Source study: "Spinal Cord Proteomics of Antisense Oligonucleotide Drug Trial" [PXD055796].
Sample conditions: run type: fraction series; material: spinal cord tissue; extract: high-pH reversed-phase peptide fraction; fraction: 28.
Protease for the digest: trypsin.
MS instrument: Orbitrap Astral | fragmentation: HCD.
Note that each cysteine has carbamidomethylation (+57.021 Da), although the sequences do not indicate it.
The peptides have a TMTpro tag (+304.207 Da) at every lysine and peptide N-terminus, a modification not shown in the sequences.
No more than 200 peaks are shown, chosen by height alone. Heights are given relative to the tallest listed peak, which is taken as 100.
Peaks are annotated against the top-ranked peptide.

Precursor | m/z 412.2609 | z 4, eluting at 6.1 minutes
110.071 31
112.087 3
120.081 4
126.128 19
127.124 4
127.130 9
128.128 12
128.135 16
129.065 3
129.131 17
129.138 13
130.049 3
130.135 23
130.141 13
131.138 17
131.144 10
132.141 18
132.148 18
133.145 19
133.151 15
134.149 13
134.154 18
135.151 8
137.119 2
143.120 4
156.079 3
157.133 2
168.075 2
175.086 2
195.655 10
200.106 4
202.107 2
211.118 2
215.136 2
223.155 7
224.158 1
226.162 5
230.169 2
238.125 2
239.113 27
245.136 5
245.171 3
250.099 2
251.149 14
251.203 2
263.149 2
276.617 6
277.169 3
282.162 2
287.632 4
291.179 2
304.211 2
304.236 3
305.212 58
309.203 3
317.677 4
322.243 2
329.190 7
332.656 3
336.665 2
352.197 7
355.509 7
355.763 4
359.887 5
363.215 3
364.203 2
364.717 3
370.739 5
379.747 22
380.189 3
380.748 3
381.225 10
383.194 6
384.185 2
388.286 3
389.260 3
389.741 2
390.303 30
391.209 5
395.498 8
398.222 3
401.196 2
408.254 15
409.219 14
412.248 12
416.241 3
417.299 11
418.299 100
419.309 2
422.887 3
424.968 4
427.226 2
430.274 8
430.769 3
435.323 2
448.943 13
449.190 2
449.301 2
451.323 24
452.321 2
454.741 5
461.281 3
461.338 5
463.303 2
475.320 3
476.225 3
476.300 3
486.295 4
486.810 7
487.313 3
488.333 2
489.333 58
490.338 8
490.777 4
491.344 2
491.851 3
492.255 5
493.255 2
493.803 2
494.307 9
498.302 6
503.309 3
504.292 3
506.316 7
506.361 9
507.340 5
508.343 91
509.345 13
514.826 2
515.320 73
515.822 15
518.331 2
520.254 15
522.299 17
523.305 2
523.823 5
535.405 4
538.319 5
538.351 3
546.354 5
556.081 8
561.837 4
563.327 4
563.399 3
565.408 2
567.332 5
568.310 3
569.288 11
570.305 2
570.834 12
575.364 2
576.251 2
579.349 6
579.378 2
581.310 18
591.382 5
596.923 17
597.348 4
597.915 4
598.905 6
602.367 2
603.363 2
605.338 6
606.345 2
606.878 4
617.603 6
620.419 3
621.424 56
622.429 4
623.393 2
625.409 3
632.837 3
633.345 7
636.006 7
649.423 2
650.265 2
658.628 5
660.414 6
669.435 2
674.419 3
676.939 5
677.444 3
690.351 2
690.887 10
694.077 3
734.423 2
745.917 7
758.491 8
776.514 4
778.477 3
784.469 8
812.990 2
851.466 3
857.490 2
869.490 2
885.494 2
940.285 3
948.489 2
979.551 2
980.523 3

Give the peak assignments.
- 451.323: y1 +K
- 226.162: y1++
- 508.343: y2 +G
- 621.424: y3 +L
- 758.491: y4 +H
- 379.747: y4++
- 430.274: y5++ +T
- 486.810: y6++ +L
- 515.320: y7++ +G
- 579.349: y8++ +Q
- 418.299: b1 +L
- 489.333: b2 +A
- 674.419: b4 +QG
- 506.316: y7-H2O++
- 570.834: y8-NH3++
- 504.292: b7-H2O++
- 390.303: a1
- 461.338: a2
- 211.118: TH-CO internal
- 223.155: HL-CO internal
- 239.113: TH internal
- 251.149: HL internal
- 352.197: LTH internal
- 409.219: GLTH internal
- 110.071: Imm-H
- 305.212: cleaved tag
- 126.128: reporter ion
- 127.124: reporter ion
- 127.130: reporter ion
- 128.128: reporter ion
- 128.135: reporter ion
- 129.131: reporter ion
- 129.138: reporter ion
- 130.135: reporter ion
- 130.141: reporter ion
- 131.138: reporter ion
- 131.144: reporter ion
- 132.141: reporter ion
- 132.148: reporter ion
- 133.145: reporter ion
- 133.151: reporter ion
- 134.149: reporter ion
- 134.154: reporter ion
- 135.151: reporter ion
- 224.158: HL-CO internal 13C
- 452.321: y1 13C
- 487.313: y6++ 13C
- 490.338: b2 13C
- 491.344: b2 13C2
- 509.345: y2 13C
- 515.822: y7++ 13C
- 622.429: y3 13C

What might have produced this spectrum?
LAQGLTHLGK (0.99)

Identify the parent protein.
26S proteasome non-ATPase regulatory subunit 2 (PSMD2, Q13200), residues 764 to 773.

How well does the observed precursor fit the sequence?
From the calculated m/z, 412.2616, an error of -1.7 ppm follows.

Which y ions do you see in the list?
y1, y2, y3, y4, y5, y6, y7 and y8.

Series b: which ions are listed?
b1, b2 and b4.